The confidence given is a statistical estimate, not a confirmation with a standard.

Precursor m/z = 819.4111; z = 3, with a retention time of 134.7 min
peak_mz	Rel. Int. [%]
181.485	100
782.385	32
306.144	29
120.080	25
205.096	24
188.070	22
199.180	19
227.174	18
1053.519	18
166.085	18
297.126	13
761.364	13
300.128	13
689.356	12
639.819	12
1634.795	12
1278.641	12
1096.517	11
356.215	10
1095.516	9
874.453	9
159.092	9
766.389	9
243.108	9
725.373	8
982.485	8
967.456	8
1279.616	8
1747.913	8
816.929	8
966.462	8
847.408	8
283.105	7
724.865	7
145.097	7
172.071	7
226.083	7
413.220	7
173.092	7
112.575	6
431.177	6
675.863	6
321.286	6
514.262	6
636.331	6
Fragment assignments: 166.09 [y1], 297.13 [y2], 227.17 [b2], 356.22 [b3], 982.49 [b8], 1053.52 [b9], 1278.64 [b11], 639.82 [b11++], 689.36 [b12++], 724.87 [b13++], 782.39 [b14++], 1634.80 [b15], 1747.91 [b16], 874.45 [b16++], 199.18 [a2], 300.13 [internal-GNQ], 120.08 [F immonium], 725.37 [b13++ 13C]
Assignment: LLEMNLMHAPQVADAILGNQMF
Chance of being right: 99%
Calculated monoisotopic mass: 2455.2062 Da | Error: +2.1 ppm | Backbone bonds with an ion: 12 of 21 | Protein match: Clathrin heavy chain 1 (CLTC, Q00610) | Neutral mass: 2455.211 Da | Termini: one end was not made by the enzyme | Residues the ladder does not order: M4-H8, P10-Q11, L17-Q20

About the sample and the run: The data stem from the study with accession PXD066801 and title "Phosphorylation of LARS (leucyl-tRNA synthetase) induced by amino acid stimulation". The biological source of the sample is Homo sapiens. Sample details: strain: HEK293T; material: cells; genotype: overexpression of FLAG-tagged LARS; extract: anti-FLAG affinity purification, in-gel digest of LARS band. The peptides result from digestion with trypsin. Instrument used: Orbitrap Eclipse.